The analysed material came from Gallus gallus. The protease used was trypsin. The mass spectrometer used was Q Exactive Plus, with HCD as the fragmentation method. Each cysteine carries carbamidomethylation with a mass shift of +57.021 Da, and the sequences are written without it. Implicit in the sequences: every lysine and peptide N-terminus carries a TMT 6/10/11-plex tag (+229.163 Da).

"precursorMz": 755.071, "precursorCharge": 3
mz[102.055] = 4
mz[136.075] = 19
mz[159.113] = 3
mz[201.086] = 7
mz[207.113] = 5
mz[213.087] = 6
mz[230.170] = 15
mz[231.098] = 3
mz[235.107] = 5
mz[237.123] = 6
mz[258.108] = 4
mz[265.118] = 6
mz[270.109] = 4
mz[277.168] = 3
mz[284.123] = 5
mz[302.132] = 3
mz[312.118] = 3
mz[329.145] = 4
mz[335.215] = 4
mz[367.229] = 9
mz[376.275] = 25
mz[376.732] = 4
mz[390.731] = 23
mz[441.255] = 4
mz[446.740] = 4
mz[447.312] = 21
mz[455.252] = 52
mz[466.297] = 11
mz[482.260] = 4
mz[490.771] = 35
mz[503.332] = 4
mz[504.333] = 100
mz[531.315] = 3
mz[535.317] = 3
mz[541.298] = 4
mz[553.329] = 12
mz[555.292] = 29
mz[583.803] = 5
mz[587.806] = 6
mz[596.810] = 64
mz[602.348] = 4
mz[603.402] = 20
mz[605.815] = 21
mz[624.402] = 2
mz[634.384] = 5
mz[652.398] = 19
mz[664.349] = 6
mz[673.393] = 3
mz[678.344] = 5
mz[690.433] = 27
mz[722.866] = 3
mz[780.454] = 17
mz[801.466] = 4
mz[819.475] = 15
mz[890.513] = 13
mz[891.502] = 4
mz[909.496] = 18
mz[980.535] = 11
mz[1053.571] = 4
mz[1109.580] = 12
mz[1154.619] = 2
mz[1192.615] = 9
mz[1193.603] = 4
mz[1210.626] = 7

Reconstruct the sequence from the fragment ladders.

The precursor at m/z 755.071 with charge 3+ has a neutral mass of 2262.191 Da.

y ladder as read from the C-terminus, with water plus a proton (19.018) as the base:
y1 376.275: +357.257 = K(+229.16)
y2 447.312: +71.037 = A
y3 504.333: +57.021 = G
y4 603.402: +99.069 = V
y5 690.433: +87.031 = S
y6 819.475: +129.042 = E
y7 890.513: +71.038 = A
y8 1053.571: +163.058 = Y
y9 1154.619: +101.048 = T
From the last y ion up to MH+: 1108.58 = an open gap

b series, N-terminal end first, starting from the mass of a proton (1.007):
b1 367.229: +366.222 = H with the terminal +229.16
b2 466.297: +99.068 = V
b3 553.329: +87.032 = S
b4 652.398: +99.069 = V
b5 780.454: +128.056 = Q
b6 909.496: +129.042 = E
b7 980.535: +71.039 = A
b8 1109.580: +129.045 = E
b9 1210.626: +101.046 = T

HVSVQEAETYAESVGAK is the matched peptide, and its calculated mass is 2262.190 Da.

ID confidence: 0.99
Ions assigned: 102.055 is imm. E, 136.075 is imm. Y, 201.086 is internal EA, 207.113 is internal YA-CO, 213.087 is internal ET-H2O, 230.170 is whole tag, 231.098 is internal ET, 235.107 is internal YA, 237.123 is internal TY-CO, 258.108 is internal QE, 265.118 is internal TY, 277.168 is b3 2+, 284.123 is internal AET-H2O, 302.132 is internal AET, 329.145 is internal QEA, 367.229 is b1, 376.275 is y1, 390.731 is b5 2+, 446.740 is b6-NH3 2+, 447.312 is y2, 455.252 is b6 2+, 466.297 is b2, 482.260 is b7-NH3 2+, 490.771 is b7 2+, 504.333 is y3, 535.317 is b3-H2O, 553.329 is b3, 555.292 is b8 2+, 596.810 is b9-H2O 2+, 603.402 is y4, 605.815 is b9 2+, 624.402 is a4, 634.384 is b4-H2O, 652.398 is b4, 678.344 is b10-H2O 2+, 690.433 is y5, 722.866 is b11 2+, 780.454 is b5, 801.466 is y6-H2O, 819.475 is y6, 890.513 is y7, 909.496 is b6, 980.535 is b7, 1053.571 is y8, 1109.580 is b8, 1154.619 is y9, 1192.615 is b9-H2O, 1193.603 is b9-NH3, 1210.626 is b9